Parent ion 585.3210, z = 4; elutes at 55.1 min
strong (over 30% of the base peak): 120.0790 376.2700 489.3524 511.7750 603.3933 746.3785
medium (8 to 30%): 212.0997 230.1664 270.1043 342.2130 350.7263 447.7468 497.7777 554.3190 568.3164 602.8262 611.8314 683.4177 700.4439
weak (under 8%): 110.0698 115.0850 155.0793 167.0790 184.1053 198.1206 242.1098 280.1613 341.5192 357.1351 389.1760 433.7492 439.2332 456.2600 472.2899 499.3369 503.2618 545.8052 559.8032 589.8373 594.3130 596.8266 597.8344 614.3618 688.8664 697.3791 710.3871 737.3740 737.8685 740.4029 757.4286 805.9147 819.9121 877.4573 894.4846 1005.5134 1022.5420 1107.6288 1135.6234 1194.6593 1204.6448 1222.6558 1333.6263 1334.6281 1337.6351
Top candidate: [+229.1629]-IEREHQISPGDFPNLK[+229.1629]
Certainty: high
Mass error: -12.7 ppm
Cleavages seen: 12 of 15
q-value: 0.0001
Protein's organism: Mus musculus
Precursor neutral mass: 2337.255 Da
Marked peaks:
| m/z | ion |
|---|---|
| 376.2700 | y1 |
| 489.3524 | y2 |
| 603.3933 | y3 |
| 700.4439 | y4 |
| 350.7263 | y4++ |
| 472.2899 | b2 |
| 757.4286 | b4 |
| 894.4846 | b5 |
| 447.7468 | b5++ |
| 1022.5420 | b6 |
| 511.7750 | b6++ |
| 341.5192 | b6+++ |
| 1135.6234 | b7 |
| 568.3164 | b7++ |
| 1222.6558 | b8 |
| 611.8314 | b8++ |
| 688.8664 | b10++ |
| 746.3785 | b11++ |
| 819.9121 | b12++ |
| 683.4177 | y4-NH3 |
| 342.2130 | y4-NH3++ |
| 740.4029 | b4-NH3 |
| 877.4573 | b5-NH3 |
| 439.2332 | b5-NH3++ |
| 1005.5134 | b6-NH3 |
| 503.2618 | b6-NH3++ |
| 559.8032 | b7-NH3++ |
| 1204.6448 | b8-H2O |
| 602.8262 | b8-H2O++ |
| 737.3740 | b11-H2O++ |
| 737.8685 | b11-NH3++ |
| 1107.6288 | a7 |
| 1194.6593 | a8 |
| 155.0793 | int(PG) |
| 184.1053 | int(PN-CO) |
| 212.0997 | int(PN) |
| 242.1098 | int(SPG) |
| 270.1043 | int(PGD) |
| 357.1351 | int(SPGD) |
| 110.0698 | imm. H |
| 120.0790 | imm. F |
| 230.1664 | whole tag |

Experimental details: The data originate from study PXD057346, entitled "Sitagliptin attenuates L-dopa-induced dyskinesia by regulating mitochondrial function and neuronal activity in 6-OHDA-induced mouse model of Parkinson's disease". The sample comes from Mus musculus. Sample conditions: run type: fraction series; material: striatum; mixed conditions: vehicle + L-dopa and sitagliptin + L-dopa; fraction: fraction 01. Digestion: trypsin. The instrument in this experiment was Orbitrap Exploris 240; ions were fragmented by HCD.